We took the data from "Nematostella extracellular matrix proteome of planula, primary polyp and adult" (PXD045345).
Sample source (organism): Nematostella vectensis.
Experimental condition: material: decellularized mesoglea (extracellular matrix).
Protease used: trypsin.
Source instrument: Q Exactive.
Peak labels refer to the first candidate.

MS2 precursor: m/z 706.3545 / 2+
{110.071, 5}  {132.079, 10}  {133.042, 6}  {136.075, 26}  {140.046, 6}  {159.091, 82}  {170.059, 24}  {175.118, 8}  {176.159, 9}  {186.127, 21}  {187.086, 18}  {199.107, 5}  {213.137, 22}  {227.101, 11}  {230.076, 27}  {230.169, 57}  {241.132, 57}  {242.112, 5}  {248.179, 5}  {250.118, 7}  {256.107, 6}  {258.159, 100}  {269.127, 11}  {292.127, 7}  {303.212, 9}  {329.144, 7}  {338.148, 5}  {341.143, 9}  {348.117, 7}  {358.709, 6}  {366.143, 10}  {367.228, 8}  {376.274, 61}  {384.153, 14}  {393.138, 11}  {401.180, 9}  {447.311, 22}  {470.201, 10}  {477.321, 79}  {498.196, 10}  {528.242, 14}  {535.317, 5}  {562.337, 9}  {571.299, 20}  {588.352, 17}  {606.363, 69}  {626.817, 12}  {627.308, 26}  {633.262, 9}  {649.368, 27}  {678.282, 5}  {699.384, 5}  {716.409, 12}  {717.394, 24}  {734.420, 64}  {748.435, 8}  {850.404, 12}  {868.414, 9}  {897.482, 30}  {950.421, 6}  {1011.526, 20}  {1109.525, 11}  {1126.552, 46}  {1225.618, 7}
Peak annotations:
136.075 → Imm-Y
159.091 → Imm-W
230.076 → int(DN)
230.169 → tag ion
258.159 → a2
292.127 → int(YQ)
329.144 → int(VDN)
358.709 → y4-H2O(2+)
376.274 → y1
393.138 → int(DNY)
401.180 → b3
477.321 → y2
498.196 → b4-NH3
588.352 → y3-H2O
606.363 → y3
678.282 → b5
716.409 → y4-H2O
717.394 → y4-NH3
734.420 → y4
897.482 → y5
1011.526 → y6
1109.525 → y7-NH3
1126.552 → y7
1225.618 → y8
Leading candidate: WVDNYQETK[+229.1629]
Match confidence: 99%
Chemical formula: C61[13C]4H95N14[15N]O20; Theoretical neutral mass: 1410.6982 Da; Bonds covered: 8 of 8; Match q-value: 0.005; Taxon: Nematostella vectensis; Precursor neutral mass: 1410.694 Da; Residues whose order the peaks leave open: none